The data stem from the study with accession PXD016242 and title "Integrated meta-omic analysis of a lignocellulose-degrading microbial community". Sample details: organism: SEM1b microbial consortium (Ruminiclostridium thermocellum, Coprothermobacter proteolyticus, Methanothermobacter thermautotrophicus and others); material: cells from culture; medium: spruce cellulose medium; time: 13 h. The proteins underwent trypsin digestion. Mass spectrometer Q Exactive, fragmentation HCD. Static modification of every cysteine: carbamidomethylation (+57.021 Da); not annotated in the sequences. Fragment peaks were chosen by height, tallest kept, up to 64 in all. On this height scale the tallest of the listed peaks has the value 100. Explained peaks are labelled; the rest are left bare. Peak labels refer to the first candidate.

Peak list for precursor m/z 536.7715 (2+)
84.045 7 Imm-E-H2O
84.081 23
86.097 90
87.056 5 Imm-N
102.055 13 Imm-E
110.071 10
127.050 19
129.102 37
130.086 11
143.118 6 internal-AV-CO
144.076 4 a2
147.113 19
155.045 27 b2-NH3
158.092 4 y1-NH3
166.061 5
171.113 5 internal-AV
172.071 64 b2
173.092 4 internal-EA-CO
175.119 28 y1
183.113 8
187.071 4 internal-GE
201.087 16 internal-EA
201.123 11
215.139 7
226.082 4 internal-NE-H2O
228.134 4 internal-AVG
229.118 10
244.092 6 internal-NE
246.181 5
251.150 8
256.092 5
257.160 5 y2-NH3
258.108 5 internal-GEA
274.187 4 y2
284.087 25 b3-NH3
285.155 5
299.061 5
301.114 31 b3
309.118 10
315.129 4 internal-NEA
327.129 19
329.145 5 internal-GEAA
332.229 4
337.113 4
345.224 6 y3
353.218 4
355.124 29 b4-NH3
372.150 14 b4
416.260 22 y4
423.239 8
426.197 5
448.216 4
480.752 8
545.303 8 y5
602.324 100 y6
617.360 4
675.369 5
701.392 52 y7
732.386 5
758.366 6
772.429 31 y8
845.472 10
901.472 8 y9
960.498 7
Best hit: GNEAVGEAAVR
Confidence in the match: confident
Modifications: none
Bonds covered: 9 of 10
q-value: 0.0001
Source protein: Ketoisovalerate oxidoreductase subunit VorB (VOR) (2-oxoisovalerate oxidoreductase beta chain) (2-oxoisovalerate ferredoxinreductase subunit beta) (COPRO5265_0785, B5Y8N5)
Protein's organism: Coprothermobacter proteolyticus
Neutral mass: 1071.528 Da
Stretches of unproven order: G1-N2